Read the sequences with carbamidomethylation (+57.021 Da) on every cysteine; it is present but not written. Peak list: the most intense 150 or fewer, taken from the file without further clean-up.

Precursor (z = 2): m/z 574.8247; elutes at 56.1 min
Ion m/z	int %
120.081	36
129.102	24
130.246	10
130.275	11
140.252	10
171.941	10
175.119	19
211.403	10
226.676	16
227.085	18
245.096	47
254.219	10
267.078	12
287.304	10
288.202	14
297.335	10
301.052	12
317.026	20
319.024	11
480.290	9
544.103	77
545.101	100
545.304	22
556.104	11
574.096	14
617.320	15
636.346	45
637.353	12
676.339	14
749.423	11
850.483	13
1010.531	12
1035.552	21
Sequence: IGQTIGYQIR - 99%
Formula: C51H85N15O15
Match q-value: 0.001
Residues the ladder does not order: G2-Q3, G6-Q8
Explained peaks: 175.119 [y1], 288.202 [y2], 636.346 [y5], 749.423 [y6], 850.483 [y7], 1035.552 [y9], 637.353 [y5+i]

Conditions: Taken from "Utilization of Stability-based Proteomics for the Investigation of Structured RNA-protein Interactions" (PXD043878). Species of origin: Homo sapiens. Recorded for this sample: strain: LNCaP; material: nuclear lysate. Protease for the digest: trypsin. MS instrument: Orbitrap Exploris 480 | fragmentation: HCD.